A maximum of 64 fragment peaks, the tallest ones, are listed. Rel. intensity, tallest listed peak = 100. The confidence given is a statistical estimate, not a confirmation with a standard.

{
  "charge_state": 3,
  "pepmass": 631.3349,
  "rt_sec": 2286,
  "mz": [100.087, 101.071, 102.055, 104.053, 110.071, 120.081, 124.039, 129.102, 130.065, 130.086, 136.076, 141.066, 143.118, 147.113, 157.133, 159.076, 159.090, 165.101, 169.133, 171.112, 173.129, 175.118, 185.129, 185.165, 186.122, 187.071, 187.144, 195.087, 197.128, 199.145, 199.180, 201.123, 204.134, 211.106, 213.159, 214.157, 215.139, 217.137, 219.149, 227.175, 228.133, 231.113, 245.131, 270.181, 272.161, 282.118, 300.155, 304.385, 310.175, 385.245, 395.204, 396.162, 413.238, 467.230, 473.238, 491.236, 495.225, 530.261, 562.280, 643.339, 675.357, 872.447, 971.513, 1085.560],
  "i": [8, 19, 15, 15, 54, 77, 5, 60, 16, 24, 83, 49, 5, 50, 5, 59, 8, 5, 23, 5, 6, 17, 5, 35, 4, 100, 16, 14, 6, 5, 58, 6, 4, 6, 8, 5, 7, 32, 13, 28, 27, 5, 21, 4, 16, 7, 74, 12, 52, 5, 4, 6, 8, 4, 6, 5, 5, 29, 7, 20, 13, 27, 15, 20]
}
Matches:
  GELLLSGHNVTQLGYYK | 99%
Mods: none
Elemental formula: C86H134N22O26
Monoisotopic mass: 1890.9840 Da
Error: -0.6 ppm
Matched intensity: 65%
Bond coverage: 11 of 16
Observed mass: 1890.983 Da
Fragment annotation: 147.113 = y1 +K; 310.175 = y2 +Y; 473.238 = y3 +Y; 530.261 = y4 +G; 643.339 = y5 +L; 872.447 = y7 +TQ; 971.513 = y8 +V; 1085.560 = y9 +N; 187.071 = b2 +GE; 300.155 = b3 +L; 413.238 = b4 +L; 129.102 = y1-H2O; 130.086 = y1-NH3; 159.076 = a2; 272.161 = a3; 385.245 = a4; 143.118 = LG-CO internal; 171.112 = LG internal; 173.129 = LS-CO internal; 195.087 = GH internal; 199.180 = LL-CO internal; 201.123 = LS internal; 227.175 = LL internal; 282.118 = SGH internal; 395.204 = LSGH internal; 396.162 = SGHN internal; 101.071 = imm(Q); 102.055 = imm(E); 110.071 = imm(H); 136.076 = imm(Y)

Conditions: Species: Prorocentrum donghaiense. Experimental condition: material: cells (field phytoplankton); setting: coastal sea, dinoflagellate bloom area; extract: tryptic peptides, high-pH reversed-phase fraction. Proteolysis was carried out with trypsin. Spectra were acquired by HCD fragmentation; the instrument was Q Exactive HF.